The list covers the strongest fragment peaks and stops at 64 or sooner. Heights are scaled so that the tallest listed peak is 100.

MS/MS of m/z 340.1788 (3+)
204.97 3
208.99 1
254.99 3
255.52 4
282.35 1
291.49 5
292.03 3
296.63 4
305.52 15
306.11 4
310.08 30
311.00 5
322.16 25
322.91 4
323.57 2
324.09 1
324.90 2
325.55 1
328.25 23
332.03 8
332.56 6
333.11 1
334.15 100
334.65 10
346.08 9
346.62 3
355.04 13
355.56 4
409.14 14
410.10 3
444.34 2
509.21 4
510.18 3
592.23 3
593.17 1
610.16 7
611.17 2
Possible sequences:
* LHEETVYK (tentative)
Precursor neutral mass: 1017.515 Da
Assignments: b4 2+ 254.99 | b5 2+ 305.52 | y2 310.08 | p-H2O 3+ 334.15 | b6-H2O 2+ 346.08 | b6 2+ 355.04 | y3 409.14 | y3 13C 410.10 | b4 509.21 | b5-H2O 592.23 | b5-H2O 13C 593.17 | b5 610.16 | b5 13C 611.17

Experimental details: The sample: organism: Homo sapiens; material: blood serum; extract: polymeric IgA1 fraction. Protein digestion was performed with trypsin. MS/MS acquired on LTQ Orbitrap Velos. Low-resolution MS/MS; allow 0.5 m/z on fragment masses.